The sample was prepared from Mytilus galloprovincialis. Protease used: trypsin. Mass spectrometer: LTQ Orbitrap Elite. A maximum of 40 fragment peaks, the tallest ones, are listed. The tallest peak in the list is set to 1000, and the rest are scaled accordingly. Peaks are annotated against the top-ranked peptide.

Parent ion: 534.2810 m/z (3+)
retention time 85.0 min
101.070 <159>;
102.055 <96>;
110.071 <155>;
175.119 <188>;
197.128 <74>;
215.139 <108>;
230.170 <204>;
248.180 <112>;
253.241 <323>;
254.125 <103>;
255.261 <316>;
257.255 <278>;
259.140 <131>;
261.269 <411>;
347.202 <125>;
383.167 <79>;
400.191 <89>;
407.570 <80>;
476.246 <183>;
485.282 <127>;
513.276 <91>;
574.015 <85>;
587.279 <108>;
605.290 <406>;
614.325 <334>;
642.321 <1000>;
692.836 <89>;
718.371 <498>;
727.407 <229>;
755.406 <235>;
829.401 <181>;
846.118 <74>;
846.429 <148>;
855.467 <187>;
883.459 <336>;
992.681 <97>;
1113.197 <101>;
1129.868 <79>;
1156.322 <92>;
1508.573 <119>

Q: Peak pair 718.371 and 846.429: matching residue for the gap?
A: The two peaks differ by 128.058; this matches glutamine (Q), residue mass 128.059.

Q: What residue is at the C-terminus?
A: Residue: arginine (R).

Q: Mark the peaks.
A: 101.070 = immonium Q; 102.055 = immonium E; 175.119 = y1; 254.125 = b2-NH3; 259.140 = y2-NH3; 347.202 = y3; 383.167 = b3-NH3; 400.191 = b3; 476.246 = y4; 485.282 = a4; 513.276 = b4; 587.279 = y5-H2O; 605.290 = y5; 614.325 = a5; 642.321 = b5; 718.371 = y6; 727.407 = a6; 755.406 = b6; 829.401 = y7-NH3; 846.429 = y7; 855.467 = a7; 883.459 = b7

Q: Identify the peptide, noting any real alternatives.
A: NRELELQLEEATR (0.99)

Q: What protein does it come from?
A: Paramyosin (O96064), residues 576 to 588; number of other genes with the same peptide: 1.